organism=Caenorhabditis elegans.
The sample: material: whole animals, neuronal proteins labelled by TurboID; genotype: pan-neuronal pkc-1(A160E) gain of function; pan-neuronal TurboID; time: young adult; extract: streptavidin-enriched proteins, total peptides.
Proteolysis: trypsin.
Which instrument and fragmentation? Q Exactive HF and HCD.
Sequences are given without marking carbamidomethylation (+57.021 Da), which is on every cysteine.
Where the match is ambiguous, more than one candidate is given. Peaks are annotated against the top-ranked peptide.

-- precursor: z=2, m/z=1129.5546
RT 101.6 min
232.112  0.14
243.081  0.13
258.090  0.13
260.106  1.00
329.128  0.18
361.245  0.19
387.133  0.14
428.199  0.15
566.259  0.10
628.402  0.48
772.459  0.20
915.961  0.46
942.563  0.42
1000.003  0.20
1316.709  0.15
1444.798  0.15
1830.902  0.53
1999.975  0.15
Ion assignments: y3 +TIK = 361.245, y6 +PAV = 628.402, y8 +GS = 772.459, y10 +GI = 942.563, y13 +CTL = 1316.709, y15 +GA = 1444.798, y18 +PCE = 1830.902, y18²⁺ = 915.961, y20²⁺ +PA = 1000.003, b2 +VC = 260.106, b4 +PA = 428.199, a2 = 232.112, int(CP) = 258.090, int(CPA) = 329.128, int(PCE) = 387.133
Top candidate: VCPAPCEGACTLGIGSPAVTIK
Posterior probability: 90%
Precursor mass error: +1.8 ppm
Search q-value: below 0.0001
Source protein: glutamate synthase (NADH) (CELE_W07E11.1, K8F7V7)